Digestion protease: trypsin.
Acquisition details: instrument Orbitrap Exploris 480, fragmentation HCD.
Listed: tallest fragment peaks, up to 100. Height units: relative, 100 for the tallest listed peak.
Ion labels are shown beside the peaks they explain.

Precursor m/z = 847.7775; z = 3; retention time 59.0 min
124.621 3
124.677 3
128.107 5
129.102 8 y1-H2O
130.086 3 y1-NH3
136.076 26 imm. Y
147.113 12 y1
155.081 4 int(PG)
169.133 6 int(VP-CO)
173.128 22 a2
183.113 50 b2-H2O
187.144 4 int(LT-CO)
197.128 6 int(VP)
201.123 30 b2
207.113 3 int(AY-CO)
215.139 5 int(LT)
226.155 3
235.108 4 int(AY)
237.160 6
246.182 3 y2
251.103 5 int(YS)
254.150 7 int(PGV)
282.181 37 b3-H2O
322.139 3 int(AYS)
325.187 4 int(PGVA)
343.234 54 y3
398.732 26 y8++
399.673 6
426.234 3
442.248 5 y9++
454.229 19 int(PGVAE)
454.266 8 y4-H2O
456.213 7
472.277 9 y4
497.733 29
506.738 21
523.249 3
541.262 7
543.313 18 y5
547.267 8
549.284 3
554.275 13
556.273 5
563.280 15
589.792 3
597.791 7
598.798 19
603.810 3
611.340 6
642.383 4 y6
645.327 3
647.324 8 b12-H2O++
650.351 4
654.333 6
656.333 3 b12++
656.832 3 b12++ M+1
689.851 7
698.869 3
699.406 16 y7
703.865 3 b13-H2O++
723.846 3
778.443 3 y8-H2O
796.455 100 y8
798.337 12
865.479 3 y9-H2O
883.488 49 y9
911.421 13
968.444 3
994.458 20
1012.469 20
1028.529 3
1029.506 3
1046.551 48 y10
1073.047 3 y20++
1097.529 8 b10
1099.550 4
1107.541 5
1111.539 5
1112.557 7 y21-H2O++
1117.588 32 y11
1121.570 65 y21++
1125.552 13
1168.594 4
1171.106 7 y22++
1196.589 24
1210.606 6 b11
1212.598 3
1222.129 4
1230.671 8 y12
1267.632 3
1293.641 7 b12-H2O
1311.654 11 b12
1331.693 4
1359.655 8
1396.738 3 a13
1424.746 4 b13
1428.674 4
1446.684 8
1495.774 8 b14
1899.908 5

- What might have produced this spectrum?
  #1 VTVPAQDRDDLTLAYSPGVAEPVK (very high)